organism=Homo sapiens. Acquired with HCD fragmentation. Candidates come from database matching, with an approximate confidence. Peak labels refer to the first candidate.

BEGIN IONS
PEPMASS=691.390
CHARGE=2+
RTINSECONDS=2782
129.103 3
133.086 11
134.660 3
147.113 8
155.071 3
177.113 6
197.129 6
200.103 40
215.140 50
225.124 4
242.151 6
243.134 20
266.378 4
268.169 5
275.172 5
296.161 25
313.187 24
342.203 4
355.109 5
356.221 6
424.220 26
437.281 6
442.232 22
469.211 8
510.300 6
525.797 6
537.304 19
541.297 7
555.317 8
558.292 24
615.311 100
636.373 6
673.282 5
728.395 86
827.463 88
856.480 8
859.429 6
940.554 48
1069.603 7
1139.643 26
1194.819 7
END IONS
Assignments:
y1	147.113
y2	275.172
y5	558.292
y6	615.311
y7	728.395
y8	827.463
y9	940.554
y11	1139.643
b2	243.134
b4	442.232
b5	555.317
y1-H2O	129.103
y10-H2O(2+)	525.797
b2-H2O	225.124
b3-H2O	296.161
b4-H2O	424.220
b5-H2O	537.304
b6-H2O	636.373
a2	215.140
int(AQ)	200.103
int(QI)	242.151
int(LGP)	268.169
int(IAQ)	313.187
Ranked matches:
1. EIAQIVLGPDAQK - near certain, 99%
Modified residues: none
Formula: C61H104N16O20
Explained intensity: 86%
Neutral mass: 1380.765 Da
Order taken from the database: E1-I2, A3-Q4, P9-A11